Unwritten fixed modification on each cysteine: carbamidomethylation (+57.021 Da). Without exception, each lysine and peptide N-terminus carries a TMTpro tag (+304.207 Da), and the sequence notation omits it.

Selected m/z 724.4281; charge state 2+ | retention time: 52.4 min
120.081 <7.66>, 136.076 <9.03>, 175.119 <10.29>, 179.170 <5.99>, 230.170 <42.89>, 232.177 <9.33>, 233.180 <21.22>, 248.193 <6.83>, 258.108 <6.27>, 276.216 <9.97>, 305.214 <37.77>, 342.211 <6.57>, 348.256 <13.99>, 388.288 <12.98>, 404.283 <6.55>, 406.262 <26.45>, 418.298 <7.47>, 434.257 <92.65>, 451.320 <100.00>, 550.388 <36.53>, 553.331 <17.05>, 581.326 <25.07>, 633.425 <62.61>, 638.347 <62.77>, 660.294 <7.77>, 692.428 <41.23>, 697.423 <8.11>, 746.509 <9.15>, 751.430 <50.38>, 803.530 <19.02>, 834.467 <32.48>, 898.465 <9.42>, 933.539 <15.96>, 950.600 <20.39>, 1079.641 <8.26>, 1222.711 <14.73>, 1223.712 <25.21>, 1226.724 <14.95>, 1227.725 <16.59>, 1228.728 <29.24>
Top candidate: EFGIM(ox)VK
Posterior probability: 0.99
PTMs: oxidation on M5; Calculated monoisotopic mass: 1446.8402 Da; Intensity explained: 70%; Observed mass: 1446.842 Da; Order not fixed by the main ion series: none
Labelled peaks:
451.32: y1
550.39: y2
697.42: y3
434.26: b1
581.33: b2
638.35: b3
751.43: b4
898.47: b5
633.43: y3-64
746.51: y4-64
803.53: y5-64
950.60: y6-64
834.47: b5-64
933.54: b6-64
406.26: a1
553.33: a2
692.43: precursor-64^2+
120.08: imm. F
305.21: cleaved tag

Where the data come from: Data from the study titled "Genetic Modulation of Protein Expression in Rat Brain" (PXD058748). The sample analysed here came from Rattus norvegicus. The peptides result from digestion with trypsin. Run on Orbitrap Fusion, fragmented with HCD.